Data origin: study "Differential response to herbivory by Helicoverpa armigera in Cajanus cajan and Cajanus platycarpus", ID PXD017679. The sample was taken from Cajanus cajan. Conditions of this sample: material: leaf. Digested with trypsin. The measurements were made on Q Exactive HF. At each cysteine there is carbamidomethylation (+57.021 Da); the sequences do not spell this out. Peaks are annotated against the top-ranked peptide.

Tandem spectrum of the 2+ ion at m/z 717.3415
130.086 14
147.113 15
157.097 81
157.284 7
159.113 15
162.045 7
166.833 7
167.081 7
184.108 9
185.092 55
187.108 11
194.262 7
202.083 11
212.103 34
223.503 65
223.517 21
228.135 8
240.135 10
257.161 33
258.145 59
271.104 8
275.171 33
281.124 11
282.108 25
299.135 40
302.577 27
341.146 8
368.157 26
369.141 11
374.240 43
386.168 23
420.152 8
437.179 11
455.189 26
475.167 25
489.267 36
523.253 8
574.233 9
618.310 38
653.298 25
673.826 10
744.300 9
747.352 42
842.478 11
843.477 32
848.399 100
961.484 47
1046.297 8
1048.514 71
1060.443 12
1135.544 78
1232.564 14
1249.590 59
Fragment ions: 130.09 (y1-NH3), 147.11 (y1), 157.10 (a2), 167.08 (b2-H2O), 184.11 (int. PN-CO), 185.09 (b2), 202.08 (int. NS), 212.10 (int. PN), 228.14 (int. VQ), 257.16 (y2-H2O), 258.15 (y2-NH3), 275.17 (y2), 281.12 (b3-H2O), 282.11 (b3-NH3), 299.14 (b3), 368.16 (b4-H2O), 369.14 (b4-NH3), 374.24 (y3), 386.17 (b4), 455.19 (b5-H2O), 475.17 (int. TEED), 489.27 (y4), 618.31 (y5), 673.83 (y12²⁺), 747.35 (y6), 848.40 (y7), 961.48 (y8), 1048.51 (y9), 1060.44 (b10), 1135.54 (y10), 1232.56 (y11-NH3), 1249.59 (y11)
Proposed peptide: SPNSSLTEEDVQK
How sure: 99%
Other possibilities: none
Modified residues: none
Formula: C58H96N16O26
Share of listed intensity explained: 78%
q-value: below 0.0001
Species: Cajanus cajan
Measured neutral mass: 1432.668 Da